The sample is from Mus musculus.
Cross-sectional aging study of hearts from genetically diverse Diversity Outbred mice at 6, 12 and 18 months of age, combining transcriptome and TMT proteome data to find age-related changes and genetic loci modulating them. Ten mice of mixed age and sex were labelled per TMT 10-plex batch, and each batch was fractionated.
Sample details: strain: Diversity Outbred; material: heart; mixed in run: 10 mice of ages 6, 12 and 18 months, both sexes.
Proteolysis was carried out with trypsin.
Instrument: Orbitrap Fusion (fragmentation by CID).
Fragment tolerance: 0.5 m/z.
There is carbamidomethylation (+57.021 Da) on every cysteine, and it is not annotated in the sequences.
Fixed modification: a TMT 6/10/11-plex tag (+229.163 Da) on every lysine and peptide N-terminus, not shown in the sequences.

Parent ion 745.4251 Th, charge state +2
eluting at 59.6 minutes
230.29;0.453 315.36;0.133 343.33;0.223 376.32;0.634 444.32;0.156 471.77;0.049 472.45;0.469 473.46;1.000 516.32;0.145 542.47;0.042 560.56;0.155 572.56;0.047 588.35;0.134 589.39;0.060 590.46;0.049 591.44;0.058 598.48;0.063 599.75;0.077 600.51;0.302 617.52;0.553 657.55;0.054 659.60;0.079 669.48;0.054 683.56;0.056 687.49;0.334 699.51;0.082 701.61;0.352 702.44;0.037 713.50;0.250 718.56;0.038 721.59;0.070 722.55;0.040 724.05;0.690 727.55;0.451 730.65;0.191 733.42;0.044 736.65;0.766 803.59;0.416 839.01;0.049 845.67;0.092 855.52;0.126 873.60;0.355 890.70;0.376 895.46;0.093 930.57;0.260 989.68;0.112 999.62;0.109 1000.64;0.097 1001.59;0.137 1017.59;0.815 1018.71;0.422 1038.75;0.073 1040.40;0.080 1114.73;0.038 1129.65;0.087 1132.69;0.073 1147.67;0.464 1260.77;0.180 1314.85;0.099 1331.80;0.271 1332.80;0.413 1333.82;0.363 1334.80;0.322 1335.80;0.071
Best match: IEQSWGSPK
Assignment confidence: very strong
Alternative assignments: n/a
PTMs: only the fixed ones
Calculated monoisotopic mass: 1488.8342 Da
Precursor error: +1.0 ppm
Protein's organism: Mus musculus
Precursor neutral mass: 1488.836 Da
Residues the ladder does not order: none
Ions assigned:
230.29;0.453 [n/a] 315.36;0.133 [a1] 343.33;0.223 [b1] 376.32;0.634 [y1] 444.32;0.156 [a2] 471.77;0.049 [n/a] 472.45;0.469 [b2] 473.46;1.000 [y2] 516.32;0.145 [n/a] 542.47;0.042 [y3-H2O] 560.56;0.155 [y3] 572.56;0.047 [a3] 588.35;0.134 [n/a] 589.39;0.060 [n/a] 590.46;0.049 [n/a] 591.44;0.058 [n/a] 598.48;0.063 [n/a] 599.75;0.077 [n/a] 600.51;0.302 [b3] 617.52;0.553 [y4] 657.55;0.054 [n/a] 659.60;0.079 [a4] 669.48;0.054 [b4-H2O] 683.56;0.056 [n/a] 687.49;0.334 [b4] 699.51;0.082 [n/a] 701.61;0.352 [n/a] 702.44;0.037 [n/a] 713.50;0.250 [n/a] 718.56;0.038 [n/a] 721.59;0.070 [n/a] 722.55;0.040 [n/a] 724.05;0.690 [n/a] 727.55;0.451 [n/a] 730.65;0.191 [n/a] 733.42;0.044 [n/a] 736.65;0.766 [parent-H2O 2+] 803.59;0.416 [y5] 839.01;0.049 [n/a] 845.67;0.092 [n/a] 855.52;0.126 [b5-H2O] 873.60;0.355 [b5] 890.70;0.376 [y6] 895.46;0.093 [n/a] 930.57;0.260 [b6] 989.68;0.112 [a7] 999.62;0.109 [b7-H2O] 1000.64;0.097 [n/a] 1001.59;0.137 [y7-NH3] 1017.59;0.815 [b7] 1018.71;0.422 [y7] 1038.75;0.073 [n/a] 1040.40;0.080 [n/a] 1114.73;0.038 [b8] 1129.65;0.087 [y8-H2O] 1132.69;0.073 [n/a] 1147.67;0.464 [y8] 1260.77;0.180 [n/a] 1314.85;0.099 [n/a] 1331.80;0.271 [n/a] 1332.80;0.413 [n/a] 1333.82;0.363 [n/a] 1334.80;0.322 [n/a] 1335.80;0.071 [n/a]